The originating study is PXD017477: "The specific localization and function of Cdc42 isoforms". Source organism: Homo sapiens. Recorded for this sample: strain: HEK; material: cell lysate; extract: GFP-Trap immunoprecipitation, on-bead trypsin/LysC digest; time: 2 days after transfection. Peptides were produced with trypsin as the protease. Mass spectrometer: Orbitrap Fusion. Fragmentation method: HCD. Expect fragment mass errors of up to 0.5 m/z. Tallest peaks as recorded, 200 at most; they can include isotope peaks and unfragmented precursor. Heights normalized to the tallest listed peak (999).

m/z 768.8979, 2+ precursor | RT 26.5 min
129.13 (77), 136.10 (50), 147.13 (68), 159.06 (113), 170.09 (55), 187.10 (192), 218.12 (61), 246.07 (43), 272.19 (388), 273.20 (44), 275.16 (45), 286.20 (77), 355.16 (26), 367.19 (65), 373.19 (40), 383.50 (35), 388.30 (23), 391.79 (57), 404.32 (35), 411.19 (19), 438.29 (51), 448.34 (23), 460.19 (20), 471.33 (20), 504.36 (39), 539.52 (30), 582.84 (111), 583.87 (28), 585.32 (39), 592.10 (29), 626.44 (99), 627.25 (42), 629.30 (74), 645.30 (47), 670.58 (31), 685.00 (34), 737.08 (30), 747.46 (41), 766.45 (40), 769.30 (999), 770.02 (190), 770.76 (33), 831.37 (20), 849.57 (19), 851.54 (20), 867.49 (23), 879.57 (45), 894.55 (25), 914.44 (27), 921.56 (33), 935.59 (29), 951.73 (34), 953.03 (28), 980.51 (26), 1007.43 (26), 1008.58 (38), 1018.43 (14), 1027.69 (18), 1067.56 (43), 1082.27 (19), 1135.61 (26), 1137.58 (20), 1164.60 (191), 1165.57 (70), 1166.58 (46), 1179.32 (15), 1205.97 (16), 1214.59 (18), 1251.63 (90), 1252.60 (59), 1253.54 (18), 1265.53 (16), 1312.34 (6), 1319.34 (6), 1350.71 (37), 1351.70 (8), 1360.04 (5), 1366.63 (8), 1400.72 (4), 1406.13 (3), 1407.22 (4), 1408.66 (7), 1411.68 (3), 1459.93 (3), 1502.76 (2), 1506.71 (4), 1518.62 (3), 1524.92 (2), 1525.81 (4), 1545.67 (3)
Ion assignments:
mz,ion
147.13,y_1
935.59,y_8
1164.60,y_10
582.84,y_10(2+)
1251.63,y_11
626.44,y_11(2+)
1350.71,y_12
187.10,b_2
286.20,b_3
373.19,b_4
867.49,b_9
129.13,y_1-H2O
170.09,b_2-NH3
355.16,b_4-H2O
585.32,b_6-NH3
849.57,b_9-H2O
159.06,a_2
1165.57,y_10 13C
1252.60,y_11 13C
1351.70,y_12 13C
Rank 1: VSVSTQAGHRHETK (confident)
Molecular formula: C63H105N23O22
Monoisotopic mass: 1535.7805 Da
Intensity explained: 30%
Bonds covered: 6 of 13
Taxon: Homo sapiens
Residues whose order the peaks leave open: V1-S2, T5-Q6, A7-H9, R10-T13